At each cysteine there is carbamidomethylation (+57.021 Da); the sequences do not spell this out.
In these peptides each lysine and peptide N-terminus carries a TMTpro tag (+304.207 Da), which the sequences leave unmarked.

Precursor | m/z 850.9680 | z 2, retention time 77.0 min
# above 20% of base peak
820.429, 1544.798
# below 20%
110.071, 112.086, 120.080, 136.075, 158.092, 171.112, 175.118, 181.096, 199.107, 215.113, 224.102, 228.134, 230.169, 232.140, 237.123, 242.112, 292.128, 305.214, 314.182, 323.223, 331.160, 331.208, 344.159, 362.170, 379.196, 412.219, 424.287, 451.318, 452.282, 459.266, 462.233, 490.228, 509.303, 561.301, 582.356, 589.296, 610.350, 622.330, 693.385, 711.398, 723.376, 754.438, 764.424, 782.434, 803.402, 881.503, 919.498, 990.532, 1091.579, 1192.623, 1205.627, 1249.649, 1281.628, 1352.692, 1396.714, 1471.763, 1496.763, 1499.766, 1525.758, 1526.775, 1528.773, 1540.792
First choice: FGTTAVPTYQVGR
Estimated confidence: 99%
Calculated mass: 1699.9218 Da
Precursor mass error: -0.2 ppm
Cleavages seen: 12 of 12
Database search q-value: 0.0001
Protein: Pseudouridylate synthase 7 homolog (Pus7, Q91VU7)
Species: Mus musculus
Measured neutral mass: 1699.921 Da
Residues whose order the peaks leave open: none
Peak assignments: 112.086 [imm. R-NH3] | 120.080 [imm. F] | 136.075 [imm. Y] | 158.092 [y1-NH3] | 171.112 [int(AV)] | 175.118 [y1] | 181.096 [int(PT-H2O)] | 199.107 [int(PT)] | 215.113 [y2-NH3] | 228.134 [int(QV)] | 232.140 [y2] | 292.128 [int(YQ)] | 305.214 [whole tag] | 314.182 [y3-NH3] | 331.160 [int(GTTA)] | 331.208 [y3] | 344.159 [int(PTY-H2O)] | 362.170 [int(PTY)] | 424.287 [a1] | 452.282 [b1] | 459.266 [y4] | 490.228 [int(PTYQ)] | 509.303 [b2] | 582.356 [a3] | 589.296 [int(PTYQV)] | 610.350 [b3] | 622.330 [y5] | 693.385 [b4-H2O] | 711.398 [b4] | 723.376 [y6] | 754.438 [a5] | 764.424 [b5-H2O] | 782.434 [b5] | 803.402 [y7-NH3] | 820.429 [y7] | 881.503 [b6] | 919.498 [y8] | 990.532 [y9] | 1091.579 [y10] | 1192.623 [y11] | 1249.649 [y12]

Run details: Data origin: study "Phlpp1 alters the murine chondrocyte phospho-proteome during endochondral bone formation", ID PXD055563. The biological material was derived from Mus musculus. Recorded for this sample: material: chondrocytes; extract: total protein (unenriched); fraction: 11. Proteolytic enzyme: trypsin. Data acquired on Orbitrap Fusion Lumos.